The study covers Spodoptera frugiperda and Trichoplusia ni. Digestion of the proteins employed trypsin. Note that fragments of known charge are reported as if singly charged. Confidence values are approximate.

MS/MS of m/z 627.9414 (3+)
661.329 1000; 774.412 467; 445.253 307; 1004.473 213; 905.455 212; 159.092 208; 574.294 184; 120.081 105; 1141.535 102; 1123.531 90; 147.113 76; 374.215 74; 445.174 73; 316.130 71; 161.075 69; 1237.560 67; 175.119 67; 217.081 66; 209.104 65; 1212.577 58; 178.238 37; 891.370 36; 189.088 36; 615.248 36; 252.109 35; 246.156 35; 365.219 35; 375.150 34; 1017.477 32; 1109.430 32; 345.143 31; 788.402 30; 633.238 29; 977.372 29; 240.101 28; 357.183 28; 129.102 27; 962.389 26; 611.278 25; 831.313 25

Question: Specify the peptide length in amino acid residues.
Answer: The peptide has 16 residues.

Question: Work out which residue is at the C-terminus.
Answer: Arginine, symbol R.

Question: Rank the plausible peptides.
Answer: GMWEESEQMLSEAQAR
Reliability: confident, 99%

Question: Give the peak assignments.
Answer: y6 661.33, y7 774.41, y4 445.25, y8 905.46, Imm-W 159.09, y5 574.29, y3 374.22, internal-WEE 445.17, internal-WE 316.13, a2 161.08, y1 175.12, internal-ES 217.08, internal-ES-CO 189.09, y2 246.16, b3 375.15, internal-SEQ 345.14, b5 633.24, b8 977.37

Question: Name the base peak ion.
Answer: m/z 661.329 = y6; the last 6 residues (SEAQAR), charge 1+.

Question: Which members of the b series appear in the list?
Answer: b3, b5 and b8.

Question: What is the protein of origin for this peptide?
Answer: Coatomer subunit epsilon (LOC113503389, A0A7E5WLW0, Trichoplusia ni), residues 222 to 237.